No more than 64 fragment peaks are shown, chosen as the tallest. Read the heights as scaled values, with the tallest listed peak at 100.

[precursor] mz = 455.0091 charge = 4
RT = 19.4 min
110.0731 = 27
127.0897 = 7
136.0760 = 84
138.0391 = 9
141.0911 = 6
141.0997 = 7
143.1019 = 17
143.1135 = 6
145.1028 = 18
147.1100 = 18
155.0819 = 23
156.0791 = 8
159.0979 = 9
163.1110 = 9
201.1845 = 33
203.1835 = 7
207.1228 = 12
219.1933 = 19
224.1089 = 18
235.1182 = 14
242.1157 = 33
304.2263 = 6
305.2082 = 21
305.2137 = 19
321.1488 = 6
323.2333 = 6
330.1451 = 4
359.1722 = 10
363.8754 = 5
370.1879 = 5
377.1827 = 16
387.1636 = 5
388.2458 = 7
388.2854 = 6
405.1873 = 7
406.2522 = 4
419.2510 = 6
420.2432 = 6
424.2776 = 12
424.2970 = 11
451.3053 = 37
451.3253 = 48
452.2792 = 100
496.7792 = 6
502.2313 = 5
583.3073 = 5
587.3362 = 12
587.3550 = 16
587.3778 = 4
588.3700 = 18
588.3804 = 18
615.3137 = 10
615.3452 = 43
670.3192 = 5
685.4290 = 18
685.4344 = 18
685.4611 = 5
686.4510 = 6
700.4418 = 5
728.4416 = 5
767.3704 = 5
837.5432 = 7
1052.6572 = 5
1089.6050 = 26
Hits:
1. [+304.2054]-FYLPGSYPHK[+304.2054] | secure, 99%
Chemical formula: C74[13C]14H129N19[15N]2O20 | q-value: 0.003 | Cleavage: one end was not made by the enzyme
Peak assignments: 451.3253 = y1; 588.3804 = y2; 685.4290 = y3; 496.7792 = y6++; 1089.6050 = y7; 363.8754 = y7+++; 452.2792 = b1; 615.3452 = b2; 728.4416 = b3; 587.3550 = a2; 700.4418 = a3; 155.0819 = internal-PG; 235.1182 = internal-PH; 242.1157 = internal-PGS; 502.2313 = internal-PGSYP; 110.0731 = imm. H; 136.0760 = imm. Y; 305.2137 = tag ion

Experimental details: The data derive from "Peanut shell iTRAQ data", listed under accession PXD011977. The biological source of the sample is Arachis hypogaea. Experimental condition: run type: fraction series; material: shell; extract: high-pH reversed-phase peptide fraction; itraq channels: mixed treatment conditions. Enzymatic digestion was performed using trypsin. Data were collected on TripleTOF 5600.